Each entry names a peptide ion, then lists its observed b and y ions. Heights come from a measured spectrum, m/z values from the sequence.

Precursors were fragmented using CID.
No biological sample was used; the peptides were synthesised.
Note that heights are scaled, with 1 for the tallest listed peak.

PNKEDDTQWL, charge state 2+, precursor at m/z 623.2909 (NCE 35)
- m=212.103 i=0.03 [b2]
- m=318.181 i=0.21 [y2]
- m=340.198 i=0.05 [b3]
- m=400.675 i=0.02 [b7^2]
- m=446.240 i=0.03 [y3]
- m=464.704 i=0.05 [b8^2]
- m=469.241 i=0.09 [b4]
- m=517.743 i=0.03 [y8^2]
- m=547.287 i=0.06 [y4]
- m=557.744 i=1.00 [b9^2]
- m=574.765 i=0.02 [y9^2]
- m=584.267 i=0.24 [b5]
- m=662.314 i=0.03 [y5]
- m=699.294 i=0.19 [b6]
- m=777.341 i=0.02 [y6]
- m=800.342 i=0.11 [b7]
- m=906.384 i=0.02 [y7]
- m=928.401 i=0.56 [b8]
- m=1034.479 i=0.08 [y8]
- m=1114.480 i=0.04 [b9]
- m=1148.522 i=0.04 [y9]

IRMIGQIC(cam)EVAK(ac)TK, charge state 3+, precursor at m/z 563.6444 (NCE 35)
- m=245.155 i=0.04 [y4^2]
- m=248.160 i=0.13 [y2]
- m=270.192 i=0.02 [b2]
- m=286.173 i=0.01 [b5^2]
- m=294.689 i=0.08 [y5^2]
- m=350.202 i=0.11 [b6^2]
- m=359.211 i=0.04 [y6^2]
- m=401.233 i=0.03 [b3]
- m=406.744 i=0.36 [b7^2]
- m=418.266 i=0.43 [y3]
- m=439.226 i=0.63 [y7^2]
- m=486.760 i=0.76 [b8^2]
- m=489.303 i=0.83 [y4]
- m=495.768 i=0.41 [y8^2]
- m=514.317 i=0.15 [b4]
- m=551.281 i=1.00 [b9^2]
- m=571.338 i=0.05 [b5]
- m=588.372 i=0.70 [y5]
- m=600.815 i=0.60 [b10^2]
- m=636.334 i=0.26 [b11^2]
- m=699.397 i=0.67 [b6]
- m=710.370 i=0.05 [y12^2]
- m=717.414 i=0.78 [y6]
- m=721.386 i=0.35 [b12^2]
- m=771.910 i=0.44 [b13^2]
- m=788.421 i=0.03 [y13^2]
- m=812.481 i=0.42 [b7]
- m=877.445 i=0.70 [y7]
- m=972.512 i=0.07 [b8]
- m=990.529 i=0.09 [y8]
- m=1101.554 i=0.05 [b9]

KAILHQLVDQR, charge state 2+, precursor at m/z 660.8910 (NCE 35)
- m=303.178 i=0.76 [y2]
- m=313.223 i=0.04 [b3]
- m=418.204 i=0.05 [y3]
- m=426.307 i=0.09 [b4]
- m=448.241 i=0.05 [y7^2]
- m=504.783 i=0.04 [y8^2]
- m=517.273 i=0.06 [y4]
- m=561.325 i=0.10 [y9^2]
- m=563.366 i=0.14 [b5]
- m=596.844 i=0.22 [y10^2]
- m=630.357 i=0.14 [y5]
- m=691.425 i=0.05 [b6]
- m=758.416 i=0.16 [y6]
- m=804.509 i=0.06 [b7]
- m=895.474 i=0.36 [y7]
- m=903.577 i=0.09 [b8]
- m=1008.559 i=0.15 [y8]
- m=1018.604 i=1.00 [b9]
- m=1121.643 i=0.03 [y9]
- m=1146.663 i=0.02 [b10]
- m=1192.680 i=0.02 [y10]

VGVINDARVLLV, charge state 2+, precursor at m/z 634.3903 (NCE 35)
- m=231.170 i=0.09 [y2]
- m=256.166 i=0.02 [b3]
- m=344.254 i=0.01 [y3]
- m=369.250 i=0.02 [b4]
- m=413.233 i=0.03 [b8^2]
- m=443.323 i=0.02 [y4]
- m=462.767 i=0.18 [b9^2]
- m=483.293 i=0.01 [b5]
- m=506.811 i=0.02 [y9^2]
- m=519.309 i=0.64 [b10^2]
- m=556.345 i=0.03 [y10^2]
- m=575.851 i=1.00 [b11^2]
- m=584.856 i=0.04 [y11^2]
- m=598.320 i=0.03 [b6]
- m=599.424 i=0.06 [y5]
- m=669.357 i=0.02 [b7]
- m=670.461 i=0.04 [y6]
- m=785.488 i=0.03 [y7]
- m=825.458 i=0.06 [b8]
- m=899.531 i=0.10 [y8]
- m=924.526 i=0.11 [b9]
- m=1012.615 i=0.04 [y9]
- m=1037.610 i=0.36 [b10]
- m=1150.694 i=0.02 [b11]

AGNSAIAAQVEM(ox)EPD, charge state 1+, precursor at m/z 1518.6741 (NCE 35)
- m=507.176 i=0.02 [y4]
- m=636.218 i=0.01 [y5]
- m=656.336 i=0.04 [b8]
- m=735.287 i=0.01 [y6]
- m=784.395 i=0.06 [b9]
- m=863.345 i=0.06 [y7]
- m=883.463 i=0.14 [b10]
- m=934.382 i=0.05 [y8]
- m=1005.419 i=0.06 [y9]
- m=1012.506 i=0.09 [b11]
- m=1118.503 i=0.05 [y10]
- m=1159.541 i=0.11 [b12]
- m=1189.541 i=0.01 [y11]
- m=1288.584 i=1.00 [b13]
- m=1385.637 i=0.02 [b14]
- m=1390.615 i=0.02 [y13]

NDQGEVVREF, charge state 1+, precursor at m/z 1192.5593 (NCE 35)
- m=649.367 i=0.07 [y5]
- m=835.431 i=0.02 [y7]
- m=898.438 i=0.05 [b8]
- m=963.489 i=1.00 [y8]
- m=1027.480 i=0.09 [b9]
- m=1078.516 i=0.02 [y9]

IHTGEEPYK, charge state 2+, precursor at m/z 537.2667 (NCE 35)
- m=251.150 i=0.46 [b2]
- m=334.156 i=0.03 [b6^2]
- m=352.198 i=0.09 [b3]
- m=407.229 i=0.10 [y3]
- m=480.725 i=0.37 [y8^2]
- m=667.305 i=0.06 [b6]
- m=722.336 i=0.17 [y6]
- m=823.383 i=1.00 [y7]
- m=927.421 i=0.02 [b8]

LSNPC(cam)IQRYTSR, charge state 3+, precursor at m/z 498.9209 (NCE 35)
- m=201.123 i=0.12 [b2]
- m=315.166 i=0.06 [b3]
- m=341.685 i=0.02 [y5^2]
- m=405.714 i=0.04 [y6^2]
- m=462.257 i=0.04 [y7^2]
- m=485.250 i=0.02 [b8^2]
- m=526.262 i=0.01 [y4]
- m=542.272 i=0.04 [y8^2]
- m=590.798 i=1.00 [y9^2]
- m=647.820 i=0.90 [y10^2]
- m=682.363 i=0.08 [y5]
- m=691.336 i=0.57 [y11^2]

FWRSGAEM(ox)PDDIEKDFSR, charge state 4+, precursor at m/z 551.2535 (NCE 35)
- m=175.119 i=0.01 [y1]
- m=326.674 i=0.02 [y5^2]
- m=334.155 i=0.04 [b2]
- m=407.863 i=0.11 [y10^3]
- m=409.219 i=0.03 [y3]
- m=417.698 i=0.07 [b7^2]
- m=447.738 i=0.05 [y7^2]
- m=456.875 i=0.08 [y11^3]
- m=490.256 i=0.03 [b3]
- m=491.216 i=0.19 [b8^2]
- m=499.889 i=0.03 [y12^3]
- m=505.251 i=0.05 [y8^2]
- m=524.246 i=0.03 [y4]
- m=539.742 i=0.01 [b9^2]
- m=542.575 i=0.03 [y14^3]
- m=562.765 i=0.01 [y9^2]
- m=598.598 i=0.01 [b15^3]
- m=611.291 i=1.00 [y10^2]
- m=623.620 i=0.26 [y16^3]
- m=634.310 i=0.01 [b5]
- m=652.341 i=0.02 [y5]
- m=654.769 i=0.02 [b11^2]
- m=684.809 i=0.15 [y11^2]
- m=685.646 i=0.20 [y17^3]
- m=705.347 i=0.07 [b6]
- m=749.330 i=0.03 [y12^2]
- m=834.389 i=0.07 [b7]
- m=981.425 i=0.02 [b8]